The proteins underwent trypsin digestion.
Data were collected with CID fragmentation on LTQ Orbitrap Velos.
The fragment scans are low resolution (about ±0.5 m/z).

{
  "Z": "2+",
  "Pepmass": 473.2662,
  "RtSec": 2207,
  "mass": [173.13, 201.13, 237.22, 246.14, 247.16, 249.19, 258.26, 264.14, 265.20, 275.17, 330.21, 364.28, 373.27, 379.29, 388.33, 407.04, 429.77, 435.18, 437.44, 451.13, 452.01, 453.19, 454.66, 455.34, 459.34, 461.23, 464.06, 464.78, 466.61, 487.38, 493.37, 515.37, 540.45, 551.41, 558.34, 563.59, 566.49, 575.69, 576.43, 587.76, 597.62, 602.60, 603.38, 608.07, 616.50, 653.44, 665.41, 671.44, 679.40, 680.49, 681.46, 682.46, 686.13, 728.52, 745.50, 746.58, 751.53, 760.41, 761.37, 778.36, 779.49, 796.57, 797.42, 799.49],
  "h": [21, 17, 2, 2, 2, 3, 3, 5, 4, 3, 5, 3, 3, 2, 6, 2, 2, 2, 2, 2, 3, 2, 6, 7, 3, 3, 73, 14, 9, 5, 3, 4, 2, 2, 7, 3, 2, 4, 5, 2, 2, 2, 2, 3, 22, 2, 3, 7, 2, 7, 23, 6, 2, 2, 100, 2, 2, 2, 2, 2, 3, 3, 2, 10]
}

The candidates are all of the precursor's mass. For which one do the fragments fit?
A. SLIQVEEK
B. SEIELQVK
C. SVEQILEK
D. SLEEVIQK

Answer: D (SLEEVIQK). Matching b and y ions: 5 for A, 7 for B, 2 for C and 13 for D.

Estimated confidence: 99%
Matched peaks:
a2 173.13
b2 201.13
y2-NH3 258.26
y2 275.17
b3 330.21
y6²⁺ 373.27
y3 388.33
y7²⁺ 429.77
b4 459.34
precursor-H2O²⁺ 464.06
y4 487.38
b5 558.34
y5 616.50
b6-H2O 653.44
b6 671.44
y6 745.50
y6 isotope 746.58
b7 799.49